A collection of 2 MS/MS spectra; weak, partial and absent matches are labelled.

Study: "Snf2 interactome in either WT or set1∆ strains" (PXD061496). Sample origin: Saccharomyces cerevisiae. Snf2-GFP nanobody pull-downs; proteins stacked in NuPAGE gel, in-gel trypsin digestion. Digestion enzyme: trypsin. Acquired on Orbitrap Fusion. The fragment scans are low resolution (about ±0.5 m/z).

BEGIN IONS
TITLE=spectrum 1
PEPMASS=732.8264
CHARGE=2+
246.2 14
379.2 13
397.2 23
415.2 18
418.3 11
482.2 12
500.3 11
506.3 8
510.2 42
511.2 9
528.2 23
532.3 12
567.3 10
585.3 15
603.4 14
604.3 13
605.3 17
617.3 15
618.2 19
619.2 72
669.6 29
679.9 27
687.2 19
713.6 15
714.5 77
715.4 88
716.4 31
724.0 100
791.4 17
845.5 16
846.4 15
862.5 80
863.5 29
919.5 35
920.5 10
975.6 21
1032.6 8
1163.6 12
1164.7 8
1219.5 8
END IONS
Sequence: ED(cam)STIQDSNGDVK
Confidence: unlikely, 25%
Other contenders: (cam)-EDSTIQDSNGDVK - unlikely, 20%; E(cam)DSTIQDSNGDVK - unlikely, 20%; EDSTIQD(cam)SNGDVK - unlikely, 5%; something unlisted - unlikely, 30%
Observed mass: 1463.638 Da
Fragment annotation (best match): 724.0 (prec-H2O++), 862.5 (y8+), 619.2 (y6+), 863.5 (y8+ iso1), 975.6 (y9+), 845.5 (y8-NH3+), 585.3 (b5-H2O+), 603.4 (b5+), 246.2 (y2+), 532.3 (y5+), 1163.6 (y11+), 418.3 (y4+), 1219.5 (b11+), 1164.7 (y11+ iso1)

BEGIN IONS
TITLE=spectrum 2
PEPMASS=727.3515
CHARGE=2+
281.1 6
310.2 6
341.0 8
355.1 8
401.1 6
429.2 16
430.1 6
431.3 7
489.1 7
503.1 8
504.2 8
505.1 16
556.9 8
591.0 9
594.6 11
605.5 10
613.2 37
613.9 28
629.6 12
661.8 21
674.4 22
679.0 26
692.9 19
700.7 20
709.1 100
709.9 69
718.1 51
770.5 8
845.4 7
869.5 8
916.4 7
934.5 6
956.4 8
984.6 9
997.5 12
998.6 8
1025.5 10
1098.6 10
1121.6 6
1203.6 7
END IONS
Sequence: (fo)-SGTSHDAIFSIYK
Confidence: unlikely, 15%
Other contenders: SGTSHDAIFS(fo)IYK - unlikely, 10%; S(fo)GTSHDAIFSIYK - unlikely, 5%; something unlisted - likely, 70%
Observed mass: 1452.688 Da
Fragment annotation (best match): 718.1 (prec-H2O++), 613.2 (b6+), 591.0 (y10++), 956.4 (y8+), 770.5 (y6+), 916.4 (a9+), 310.2 (y2+)